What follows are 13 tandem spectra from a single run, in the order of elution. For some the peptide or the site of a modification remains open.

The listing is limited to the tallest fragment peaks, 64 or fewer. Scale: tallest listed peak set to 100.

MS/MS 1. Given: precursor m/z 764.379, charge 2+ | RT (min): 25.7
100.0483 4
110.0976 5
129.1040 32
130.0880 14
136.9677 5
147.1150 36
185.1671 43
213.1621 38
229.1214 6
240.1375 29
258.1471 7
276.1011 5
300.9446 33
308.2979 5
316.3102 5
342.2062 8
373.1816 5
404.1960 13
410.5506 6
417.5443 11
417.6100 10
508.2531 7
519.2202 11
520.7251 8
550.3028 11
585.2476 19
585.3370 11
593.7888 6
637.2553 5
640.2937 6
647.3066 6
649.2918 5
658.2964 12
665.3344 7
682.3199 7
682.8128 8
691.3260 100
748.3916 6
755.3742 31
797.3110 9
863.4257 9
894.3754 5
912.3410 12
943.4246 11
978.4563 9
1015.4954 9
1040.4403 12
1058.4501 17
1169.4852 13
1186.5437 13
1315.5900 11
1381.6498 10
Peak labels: 147.1150 [y1 +K] | 550.3028 [y4 +KGW(+31.99)] | 665.3344 [y5 +D] | 943.4246 [y7 +YD] | 1058.4501 [y8 +D] | 1186.5437 [y9 +K] | 593.7888 [y9 2+] | 1315.5900 [y10 +E] | 658.2964 [y10 2+] | 213.1621 [b2 +LV] | 342.2062 [b3 +E] | 585.3370 [b5 +KD] | 748.3916 [b6 +Y] | 863.4257 [b7 +D] | 978.4563 [b8 +D] | 1381.6498 [b11 +KGW(+31.99)] | 691.3260 [b11 2+] | 129.1040 [y1-H2O] | 130.0880 [y1-NH3] | 404.1960 [y3-H2O] | 1040.4403 [y8-H2O] | 520.7251 [y8-H2O 2+] | 649.2918 [y10-H2O 2+] | 682.3199 [b11-H2O 2+] | 682.8128 [b11-NH3 2+] | 185.1671 [a2] | 755.3742 [parent-H2O 2+] | 229.1214 [VE internal] | 240.1375 [EK-H2O internal] | 258.1471 [EK internal] | 276.1011 [GW(+31.99) internal]
Candidate sequences:
- LVEKDYDDKGW(+31.99)K [probable]
Elemental formula: C68H102N16O24

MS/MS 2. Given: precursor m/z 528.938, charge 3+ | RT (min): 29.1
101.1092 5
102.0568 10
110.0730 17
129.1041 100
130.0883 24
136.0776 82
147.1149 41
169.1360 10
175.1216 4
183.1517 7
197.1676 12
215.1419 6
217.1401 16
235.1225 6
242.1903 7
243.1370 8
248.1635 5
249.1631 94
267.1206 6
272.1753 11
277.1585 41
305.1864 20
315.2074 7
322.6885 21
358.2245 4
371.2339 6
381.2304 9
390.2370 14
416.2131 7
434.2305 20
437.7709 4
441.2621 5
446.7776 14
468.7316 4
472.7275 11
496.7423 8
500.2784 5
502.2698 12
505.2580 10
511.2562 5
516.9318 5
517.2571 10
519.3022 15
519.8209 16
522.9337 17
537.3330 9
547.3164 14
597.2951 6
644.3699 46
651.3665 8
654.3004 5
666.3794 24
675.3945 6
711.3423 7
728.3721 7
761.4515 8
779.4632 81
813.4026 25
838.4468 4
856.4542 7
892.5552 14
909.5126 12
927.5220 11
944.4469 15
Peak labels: 147.1149 [y1 +K] | 248.1635 [y2 +T] | 305.1864 [y3 +G] | 434.2305 [y4 +E] | 547.3164 [y5 +I] | 644.3699 [y6 +P] | 322.6885 [y6 2+] | 242.1903 [b2 +KI] | 371.2339 [b3 +E] | 500.2784 [b4 +E] | 597.2951 [b5 +N(-17.03)] | 711.3423 [b6 +N] | 129.1041 [y1-H2O] | 130.0883 [y1-NH3] | 856.4542 [y8-H2O] | 101.1092 [a1] | 522.9337 [parent-H2O 3+] | 102.0568 [Imm-E]
Candidate sequences:
- KIEEN(-17.03)NETPIEGTK [possible]
- KIEENN(-17.03)ETPIEGTK [unlikely]

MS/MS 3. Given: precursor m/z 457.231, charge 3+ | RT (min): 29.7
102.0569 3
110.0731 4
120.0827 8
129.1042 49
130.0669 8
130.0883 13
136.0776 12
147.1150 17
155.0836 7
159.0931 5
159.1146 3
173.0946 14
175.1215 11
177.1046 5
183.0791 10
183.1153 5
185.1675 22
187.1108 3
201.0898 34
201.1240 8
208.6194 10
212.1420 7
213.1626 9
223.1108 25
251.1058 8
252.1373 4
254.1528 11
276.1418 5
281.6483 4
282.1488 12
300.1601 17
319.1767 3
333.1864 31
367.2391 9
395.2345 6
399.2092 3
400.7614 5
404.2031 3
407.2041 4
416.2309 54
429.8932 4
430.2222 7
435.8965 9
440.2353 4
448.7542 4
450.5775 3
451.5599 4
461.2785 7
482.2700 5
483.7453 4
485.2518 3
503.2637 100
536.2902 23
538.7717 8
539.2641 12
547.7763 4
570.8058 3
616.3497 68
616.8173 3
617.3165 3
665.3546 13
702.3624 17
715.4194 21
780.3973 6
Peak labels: 147.1150 [y1 +K] | 461.2785 [y4 +KGE] | 333.1864 [y6 2+ +GF] | 780.3973 [y7 +N(+0.98)] | 483.7453 [y8 2+ +W] | 547.7763 [y9 2+ +Q] | 276.1418 [b2 +M(+15.99)K] | 404.2031 [b3 +Q] | 129.1042 [y1-H2O] | 130.0883 [y1-NH3] | 130.0669 [y2-NH3 2+] | 538.7717 [y9-H2O 2+] | 539.2641 [y9-NH3 2+] | 212.1420 [b2-CH4SO] | 435.8965 [parent-CH4SO 3+] | 451.5599 [parent-NH3 3+] | 102.0569 [Imm-E] | 120.0827 [Imm-F] | 159.0931 [Imm-W]
Candidate sequences:
- M(+15.99)KQWN(+0.98)GFKGEK [probable]
Elemental formula: C61H92N16O18S

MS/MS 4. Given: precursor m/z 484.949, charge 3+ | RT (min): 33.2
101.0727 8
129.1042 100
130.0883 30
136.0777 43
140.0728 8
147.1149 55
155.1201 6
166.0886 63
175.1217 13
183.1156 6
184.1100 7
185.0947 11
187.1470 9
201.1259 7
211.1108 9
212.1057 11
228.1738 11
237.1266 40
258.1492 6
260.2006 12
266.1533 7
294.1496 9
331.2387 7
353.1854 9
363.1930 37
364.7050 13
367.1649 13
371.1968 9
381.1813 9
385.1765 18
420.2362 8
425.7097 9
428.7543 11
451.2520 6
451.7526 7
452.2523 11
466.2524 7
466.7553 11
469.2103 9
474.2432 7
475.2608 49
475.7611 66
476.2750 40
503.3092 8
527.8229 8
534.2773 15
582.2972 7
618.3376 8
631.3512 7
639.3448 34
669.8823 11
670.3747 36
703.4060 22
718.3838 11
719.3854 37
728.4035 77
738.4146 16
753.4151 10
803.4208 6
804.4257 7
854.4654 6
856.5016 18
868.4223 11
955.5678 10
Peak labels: 147.1149 [y1 +K] | 260.2006 [y2 +I] | 331.2387 [y3 +A] | 631.3512 [y6 +AND] | 728.4035 [y7 +P] | 364.7050 [y7 2+] | 856.5016 [y8 +K] | 428.7543 [y8 2+] | 955.5678 [y9 +V] | 527.8229 [y10 2+ +V] | 670.3747 [y13 2+ +N(-17.03)ST] | 211.1108 [b2 +IN(-17.03)] | 129.1042 [y1-H2O] | 130.0883 [y1-NH3] | 420.2362 [y8-NH3 2+] | 381.1813 [b4-H2O] | 183.1156 [a2] | 385.1765 [N(-17.03)STV internal] | 469.2103 [PANDA internal] | 582.2972 [PANDAI internal]
Candidate sequences:
- IN(-17.03)STVVKPANDAIK [likely]

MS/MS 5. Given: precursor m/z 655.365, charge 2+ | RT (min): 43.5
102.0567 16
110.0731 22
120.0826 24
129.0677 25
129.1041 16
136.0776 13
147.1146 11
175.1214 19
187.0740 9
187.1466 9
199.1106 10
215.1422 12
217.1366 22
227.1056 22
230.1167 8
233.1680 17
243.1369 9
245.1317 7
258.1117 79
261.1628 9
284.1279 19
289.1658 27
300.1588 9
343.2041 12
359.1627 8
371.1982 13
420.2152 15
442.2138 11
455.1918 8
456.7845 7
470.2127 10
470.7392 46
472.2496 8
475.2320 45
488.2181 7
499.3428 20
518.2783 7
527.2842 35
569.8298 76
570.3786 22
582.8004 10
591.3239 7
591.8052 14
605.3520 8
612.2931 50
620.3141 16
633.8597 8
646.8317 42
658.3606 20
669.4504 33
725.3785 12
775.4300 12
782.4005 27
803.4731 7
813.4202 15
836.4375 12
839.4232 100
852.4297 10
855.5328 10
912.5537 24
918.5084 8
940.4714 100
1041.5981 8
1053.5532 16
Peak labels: 175.1214 [y1 +R] | 499.3428 [y4 +PVK] | 570.3786 [y5 +A] | 669.4504 [y6 +V] | 855.5328 [y7 +W] | 912.5537 [y8 +G] | 456.7845 [y8 2+] | 1041.5981 [y9 +E] | 569.8298 [y10 2+ +P] | 605.3520 [y11 2+ +A] | 455.1918 [b5] | 284.1279 [PEG internal] | 470.2127 [PEGW internal] | 102.0567 [Imm-E]
Candidate sequences:
- (+43.01)-GAPEGWVAPVKR [likely]

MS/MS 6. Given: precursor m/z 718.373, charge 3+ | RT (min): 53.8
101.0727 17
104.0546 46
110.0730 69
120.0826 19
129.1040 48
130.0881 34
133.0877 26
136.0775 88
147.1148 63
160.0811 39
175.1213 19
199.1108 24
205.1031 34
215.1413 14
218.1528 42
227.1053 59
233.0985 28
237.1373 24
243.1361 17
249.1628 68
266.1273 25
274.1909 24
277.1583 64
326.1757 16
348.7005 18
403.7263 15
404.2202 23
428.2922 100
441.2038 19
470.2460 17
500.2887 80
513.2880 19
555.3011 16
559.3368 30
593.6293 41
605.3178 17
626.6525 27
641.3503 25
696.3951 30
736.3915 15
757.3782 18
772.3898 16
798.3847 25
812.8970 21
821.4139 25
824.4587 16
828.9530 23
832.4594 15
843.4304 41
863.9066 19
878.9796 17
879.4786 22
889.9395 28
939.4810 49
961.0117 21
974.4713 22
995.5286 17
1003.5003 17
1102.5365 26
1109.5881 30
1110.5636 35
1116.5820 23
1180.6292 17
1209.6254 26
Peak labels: 175.1213 [y1 +R] | 274.1909 [y2 +V] | 500.2887 [y4 +PE] | 1003.5003 [y8] | 1116.5820 [y9 +L] | 736.3915 [y12 2+ +NQI] | 878.9796 [y15 2+ +TAI] | 233.0985 [b2 +MT] | 205.1031 [a2] | 101.0727 [Imm-Q] | 104.0546 [Imm-M] | 136.0775 [Imm-Y] | 879.4786 [y15 2+ isotope]
Candidate sequences:
- MTYTAINQILMEKDPEVR picked at isotope +1 [probable]
Elemental formula: C93H154N24O30S2

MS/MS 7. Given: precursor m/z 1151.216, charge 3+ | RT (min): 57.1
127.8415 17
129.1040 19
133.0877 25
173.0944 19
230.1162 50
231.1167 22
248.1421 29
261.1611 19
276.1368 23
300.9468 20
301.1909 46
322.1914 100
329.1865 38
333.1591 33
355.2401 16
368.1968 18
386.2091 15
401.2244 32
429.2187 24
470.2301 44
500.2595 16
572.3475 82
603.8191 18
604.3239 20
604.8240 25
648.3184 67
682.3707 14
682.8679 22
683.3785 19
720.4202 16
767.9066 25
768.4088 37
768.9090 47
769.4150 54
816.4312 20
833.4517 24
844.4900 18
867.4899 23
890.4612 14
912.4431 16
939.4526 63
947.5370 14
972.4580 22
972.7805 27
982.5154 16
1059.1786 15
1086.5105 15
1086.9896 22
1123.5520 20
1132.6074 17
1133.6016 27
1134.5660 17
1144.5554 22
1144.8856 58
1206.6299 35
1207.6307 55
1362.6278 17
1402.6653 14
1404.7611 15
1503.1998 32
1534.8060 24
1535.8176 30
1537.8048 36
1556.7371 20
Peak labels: 322.1914 [y2 +FR] | 276.1368 [y5 2+ +GGD] | 648.3184 [y6 +P] | 939.4526 [y9 +GPH] | 470.2301 [y9 2+] | 1086.5105 [y20 2+] | 1402.6653 [y26 2+] | 429.2187 [b4-H2O] | 500.2595 [b5-H2O] | 1144.8856 [parent-H2O 3+]
Candidate sequences:
- EFGIAEGLM(+15.99)TTIHAYTGDQMTLDGPHPGGDFR picked at isotope +1 [possible]

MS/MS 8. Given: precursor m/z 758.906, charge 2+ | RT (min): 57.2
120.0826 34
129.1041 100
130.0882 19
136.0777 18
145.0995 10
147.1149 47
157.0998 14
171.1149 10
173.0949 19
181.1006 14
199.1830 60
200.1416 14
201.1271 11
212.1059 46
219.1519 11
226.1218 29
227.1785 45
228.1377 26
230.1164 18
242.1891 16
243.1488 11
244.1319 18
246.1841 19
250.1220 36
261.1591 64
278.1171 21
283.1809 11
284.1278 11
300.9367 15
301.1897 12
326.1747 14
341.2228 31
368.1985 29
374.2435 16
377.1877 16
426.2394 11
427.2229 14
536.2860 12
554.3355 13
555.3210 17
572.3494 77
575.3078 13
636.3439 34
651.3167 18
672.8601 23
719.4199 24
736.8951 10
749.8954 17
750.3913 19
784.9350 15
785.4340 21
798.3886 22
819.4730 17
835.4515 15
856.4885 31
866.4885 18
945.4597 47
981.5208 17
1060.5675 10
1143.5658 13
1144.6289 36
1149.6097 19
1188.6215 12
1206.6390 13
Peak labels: none made
Candidate sequences: no confident match

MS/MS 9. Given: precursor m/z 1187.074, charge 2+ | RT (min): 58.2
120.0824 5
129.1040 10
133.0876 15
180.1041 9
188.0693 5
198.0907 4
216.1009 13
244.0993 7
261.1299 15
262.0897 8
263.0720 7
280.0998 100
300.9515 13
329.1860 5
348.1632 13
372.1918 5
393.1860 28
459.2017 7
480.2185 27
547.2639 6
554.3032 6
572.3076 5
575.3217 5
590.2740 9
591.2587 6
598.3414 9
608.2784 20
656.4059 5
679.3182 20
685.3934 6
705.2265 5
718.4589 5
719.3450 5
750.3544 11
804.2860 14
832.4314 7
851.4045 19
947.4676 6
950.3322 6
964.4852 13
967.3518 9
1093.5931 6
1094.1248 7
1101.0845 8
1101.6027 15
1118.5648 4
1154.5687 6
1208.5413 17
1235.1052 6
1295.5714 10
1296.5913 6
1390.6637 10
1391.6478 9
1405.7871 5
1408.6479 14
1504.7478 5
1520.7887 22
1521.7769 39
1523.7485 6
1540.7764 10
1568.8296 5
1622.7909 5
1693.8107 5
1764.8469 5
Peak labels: 280.0998 [y2 +M(+15.99)N] | 393.1860 [y3 +L] | 480.2185 [y4 +S] | 608.2784 [y5 +Q] | 679.3182 [y6 +A] | 750.3544 [y7 +A] | 851.4045 [y8 +T] | 964.4852 [y9 +I] | 1405.7871 [y13] | 1568.8296 [y14 +Y] | 705.2265 [b6] | 804.2860 [b7 +V] | 967.3518 [b8 +Y] | 1208.5413 [b10 +KL] | 1295.5714 [b11 +S] | 1408.6479 [b12 +I] | 1622.7909 [b14 +IT] | 1693.8107 [b15 +A] | 1764.8469 [b16 +A] | 216.1009 [y2-CH4SO] | 262.0897 [y2-H2O] | 263.0720 [y2-NH3] | 329.1860 [y3-CH4SO] | 590.2740 [y5-H2O] | 591.2587 [y5-NH3] | 947.4676 [y9-NH3] | 950.3322 [b8-NH3] | 1390.6637 [b12-H2O] | 1391.6478 [b12-NH3] | 1154.5687 [parent-CH4SO 2+] | 261.1299 [LM(+15.99) internal] | 348.1632 [SLM(+15.99) internal] | 372.1918 [TAAQ internal]
Candidate sequences:
- GC(+57.02)NEEDVYKLSIITAAQSLM(+15.99)N picked at isotope +1 [confident]
Elemental formula: C99H162N26O37S2

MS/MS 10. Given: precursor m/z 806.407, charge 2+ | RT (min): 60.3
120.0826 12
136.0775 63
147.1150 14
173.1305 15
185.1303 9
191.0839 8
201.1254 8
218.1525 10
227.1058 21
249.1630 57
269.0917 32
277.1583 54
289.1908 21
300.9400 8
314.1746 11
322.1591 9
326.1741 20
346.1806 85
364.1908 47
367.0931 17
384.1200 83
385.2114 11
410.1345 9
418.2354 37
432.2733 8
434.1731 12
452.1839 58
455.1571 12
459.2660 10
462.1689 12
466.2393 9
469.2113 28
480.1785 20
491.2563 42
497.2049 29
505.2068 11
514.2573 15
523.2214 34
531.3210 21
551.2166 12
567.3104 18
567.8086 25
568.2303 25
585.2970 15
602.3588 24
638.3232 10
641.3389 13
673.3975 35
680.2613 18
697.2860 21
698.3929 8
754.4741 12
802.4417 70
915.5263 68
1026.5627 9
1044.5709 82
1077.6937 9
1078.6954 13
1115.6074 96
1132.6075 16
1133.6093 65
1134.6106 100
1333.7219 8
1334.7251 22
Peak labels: 147.1150 [y1 +K] | 218.1525 [y2 +A] | 289.1908 [y3 +A] | 418.2354 [y4 +E] | 531.3210 [y5 +I] | 602.3588 [y6 +A] | 673.3975 [y7 +A] | 802.4417 [y8 +E] | 915.5263 [y9 +I] | 1044.5709 [y10 +E] | 1115.6074 [y11 +A] | 269.0917 [b3 +D(-18.01)GN] | 384.1200 [b4 +D] | 497.2049 [b5 +L] | 697.2860 [b7 +AE] | 201.1254 [y2-NH3] | 1026.5627 [y10-H2O] | 367.0931 [b4-NH3] | 480.1785 [b5-NH3] | 551.2166 [b6-NH3] | 680.2613 [b7-NH3] | 469.2113 [a5] | 185.1303 [LA internal] | 314.1746 [LAE internal] | 385.2114 [IEAA internal]
Candidate sequences:
- D(-18.01)GNDLAEIEAAIEAAK [likely]
- DGND(-18.01)LAEIEAAIEAAK [unlikely]

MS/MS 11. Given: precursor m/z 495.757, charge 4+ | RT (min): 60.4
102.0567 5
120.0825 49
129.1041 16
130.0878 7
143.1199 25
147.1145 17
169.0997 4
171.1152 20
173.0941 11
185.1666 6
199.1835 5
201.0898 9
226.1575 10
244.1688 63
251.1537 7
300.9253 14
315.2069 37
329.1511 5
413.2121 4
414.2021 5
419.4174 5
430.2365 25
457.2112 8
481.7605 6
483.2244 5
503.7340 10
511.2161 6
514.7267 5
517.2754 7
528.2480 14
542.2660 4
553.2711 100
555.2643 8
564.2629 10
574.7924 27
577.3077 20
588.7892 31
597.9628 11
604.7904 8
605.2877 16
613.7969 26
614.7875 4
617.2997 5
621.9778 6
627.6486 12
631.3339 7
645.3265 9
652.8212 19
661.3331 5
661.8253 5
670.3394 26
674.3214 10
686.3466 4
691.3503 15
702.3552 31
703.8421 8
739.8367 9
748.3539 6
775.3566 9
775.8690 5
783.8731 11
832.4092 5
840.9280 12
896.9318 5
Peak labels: 147.1145 [y1 +K] | 244.1688 [y2 +P] | 315.2069 [y3 +A] | 430.2365 [y4 +D] | 577.3077 [y5 +F] | 691.3503 [y6 +N] | 514.7267 [y9 2+ +D(+37.95)AL] | 564.2629 [y10 2+ +V] | 613.7969 [y11 2+ +V] | 670.3394 [y12 2+ +I] | 840.9280 [y15 2+ +NNL] | 171.1152 [b2 +VA] | 414.2021 [b4 +EN] | 528.2480 [b5 +N] | 129.1041 [y1-H2O] | 130.0878 [y1-NH3] | 226.1575 [y2-H2O] | 413.2121 [y4-NH3] | 674.3214 [y6-NH3] | 604.7904 [y11-H2O 2+] | 605.2877 [y11-NH3 2+] | 661.3331 [y12-H2O 2+] | 661.8253 [y12-NH3 2+] | 832.4092 [y15-NH3 2+] | 896.9318 [y16-NH3 2+] | 511.2161 [b5-NH3] | 143.1199 [a2] | 169.0997 [AP internal] | 173.0941 [AE-CO internal] | 201.0898 [AE internal] | 102.0567 [Imm-E] | 120.0825 [Imm-F]
Candidate sequences:
- VAENNLIVVDALNFDAPK with a calcium ion in place of two protons (+37.947 Da) (unlocalised) [probable]

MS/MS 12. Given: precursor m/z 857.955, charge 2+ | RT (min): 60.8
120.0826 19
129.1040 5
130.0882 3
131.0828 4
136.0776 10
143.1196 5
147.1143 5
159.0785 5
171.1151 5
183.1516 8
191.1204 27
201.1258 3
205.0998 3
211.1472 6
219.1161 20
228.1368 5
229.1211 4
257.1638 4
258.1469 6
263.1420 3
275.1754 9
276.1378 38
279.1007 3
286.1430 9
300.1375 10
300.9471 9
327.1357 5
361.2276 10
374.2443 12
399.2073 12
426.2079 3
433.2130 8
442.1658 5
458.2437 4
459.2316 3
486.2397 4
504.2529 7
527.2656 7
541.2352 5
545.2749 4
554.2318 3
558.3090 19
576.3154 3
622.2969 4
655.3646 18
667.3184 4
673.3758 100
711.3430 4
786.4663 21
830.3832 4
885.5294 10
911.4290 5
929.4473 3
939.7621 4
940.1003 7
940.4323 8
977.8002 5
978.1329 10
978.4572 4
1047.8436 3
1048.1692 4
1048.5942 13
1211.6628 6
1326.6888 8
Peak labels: 147.1143 [y1 +K] | 275.1754 [y2 +Q] | 374.2443 [y3 +V] | 576.3154 [y4 +W(+15.99)] | 673.3758 [y5 +P] | 786.4663 [y6 +I] | 885.5294 [y7 +V] | 1048.5942 [y8 +Y] | 1211.6628 [y9 +Y] | 1326.6888 [y10 +D] | 219.1161 [b2 +AF] | 276.1378 [b3 +G] | 504.2529 [b5 +LD] | 667.3184 [b6 +Y] | 830.3832 [b7 +Y] | 929.4473 [b8 +V] | 129.1040 [y1-H2O] | 130.0882 [y1-NH3] | 257.1638 [y2-H2O] | 258.1469 [y2-NH3] | 558.3090 [y4-H2O] | 486.2397 [b5-H2O] | 191.1204 [a2] | 143.1196 [GL-CO internal] | 171.1151 [GL internal] | 183.1516 [IP-CO internal] | 201.1258 [LD-CO internal] | 205.0998 [FG internal] | 211.1472 [IP internal] | 228.1368 [VQ internal] | 229.1211 [LD internal] | 263.1420 [YV internal] | 279.1007 [DY internal] | 286.1430 [GLD internal] | 300.1375 [PW(+15.99) internal] | 327.1357 [YY internal] | 399.2073 [PW(+15.99)V internal] | 426.2079 [YYV internal] | 433.2130 [FGLD internal] | 442.1658 [DYY internal] | 527.2656 [PW(+15.99)VQ internal] | 541.2352 [DYYV internal] | 120.0826 [Imm-F] | 136.0776 [Imm-Y]
Candidate sequences:
- AFGLDYYVIPW(+15.99)VQK [likely]

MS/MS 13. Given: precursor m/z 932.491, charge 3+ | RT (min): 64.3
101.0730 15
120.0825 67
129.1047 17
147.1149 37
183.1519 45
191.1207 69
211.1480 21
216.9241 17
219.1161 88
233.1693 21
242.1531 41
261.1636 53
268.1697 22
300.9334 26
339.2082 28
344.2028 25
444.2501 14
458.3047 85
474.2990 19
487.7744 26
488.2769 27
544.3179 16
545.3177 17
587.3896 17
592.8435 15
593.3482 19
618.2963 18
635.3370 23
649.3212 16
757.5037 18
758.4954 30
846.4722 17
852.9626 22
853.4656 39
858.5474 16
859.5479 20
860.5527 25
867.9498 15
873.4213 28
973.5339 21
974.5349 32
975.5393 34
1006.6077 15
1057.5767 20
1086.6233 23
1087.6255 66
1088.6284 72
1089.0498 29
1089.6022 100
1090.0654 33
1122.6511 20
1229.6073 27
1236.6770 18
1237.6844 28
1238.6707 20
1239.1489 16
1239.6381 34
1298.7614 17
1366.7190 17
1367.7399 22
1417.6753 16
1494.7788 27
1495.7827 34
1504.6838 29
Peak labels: 147.1149 [y1 +K] | 458.3047 [y4 +PLT] | 867.9498 [y15 2+] | 219.1161 [b2 +AF] | 618.2963 [b6] | 129.1047 [y1-H2O] | 191.1207 [a2] | 344.2028 [PFV internal] | 120.0825 [Imm-F]
Candidate sequences:
- AFVGNEPFVVMLGDDLM(+15.99)EDKIPLTK picked at isotope +1 [unlikely]
- AFVGNEPFVVM(+15.99)LGDDLMEDKIPLTK picked at isotope +1 [unlikely]

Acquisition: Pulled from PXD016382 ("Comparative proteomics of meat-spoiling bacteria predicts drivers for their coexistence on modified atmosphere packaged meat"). Conditions of this sample: material: bacterial cells; medium: meat simulation medium; time: exponential growth phase. Digestion protease: trypsin. The instrument was Q Exactive HF-X, and the fragmentation method was HCD.